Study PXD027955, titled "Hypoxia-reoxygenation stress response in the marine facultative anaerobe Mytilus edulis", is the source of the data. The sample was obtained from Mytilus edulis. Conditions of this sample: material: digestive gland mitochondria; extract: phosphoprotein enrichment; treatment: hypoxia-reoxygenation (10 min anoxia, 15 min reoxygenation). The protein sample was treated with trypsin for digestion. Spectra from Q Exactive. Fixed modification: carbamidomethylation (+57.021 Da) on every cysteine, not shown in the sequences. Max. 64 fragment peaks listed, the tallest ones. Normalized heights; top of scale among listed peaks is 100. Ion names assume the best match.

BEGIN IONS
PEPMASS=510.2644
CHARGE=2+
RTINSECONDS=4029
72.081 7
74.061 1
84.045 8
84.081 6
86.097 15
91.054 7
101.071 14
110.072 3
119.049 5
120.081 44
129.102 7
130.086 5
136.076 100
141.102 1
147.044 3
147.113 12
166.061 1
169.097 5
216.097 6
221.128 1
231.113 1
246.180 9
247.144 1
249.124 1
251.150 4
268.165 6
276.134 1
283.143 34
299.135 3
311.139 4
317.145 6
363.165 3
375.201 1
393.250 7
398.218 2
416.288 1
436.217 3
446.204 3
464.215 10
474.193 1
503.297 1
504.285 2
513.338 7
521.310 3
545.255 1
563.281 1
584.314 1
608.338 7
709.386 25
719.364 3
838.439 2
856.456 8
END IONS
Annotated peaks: immonium Y (136.076); immonium F (120.081); a2 (283.143); y6 (709.386); immonium Q (101.071); y1 (147.113); int(FTSQ) (464.215); y2 (246.180); y7 (856.456); immonium Q-NH3 (84.045); y5 (608.338); y3 (393.250); immonium V (72.081); y1-H2O (129.102); int(SQ) (216.097); immonium K-NH3 (84.081); int(TSQ) (317.145); y1-NH3 (130.086); b2 (311.139); int(SQF) (363.165); y4 (521.310); int(TSQ-H2O) (299.135); y7-H2O (838.439); y4-NH3 (504.285); immonium T (74.061); int(FT-CO) (221.128); int(QF) (276.134); int(FV) (247.144); int(FT) (249.124); y4-H2O (503.297); int(QFV) (375.201); int(FT-H2O) (231.113)
Possible sequences:
1. YFTSQFVK, probability 99%
Mods: none | Chemical formula: C50H70N10O13 | Monoisotopic mass: 1018.5124 Da | Precursor mass error: +1.8 ppm | Bonds covered: 7 of 7 | Taxon: Mytilus edulis | Neutral mass: 1018.514 Da | Residues the ladder does not order: none
Probably co-isolated: LHFM(ox)QTQIPAVVK/3 at m/z 509.95, with b2 (251.150); b3 (398.218); y4 (416.288); y5 (513.338); b4 (545.255)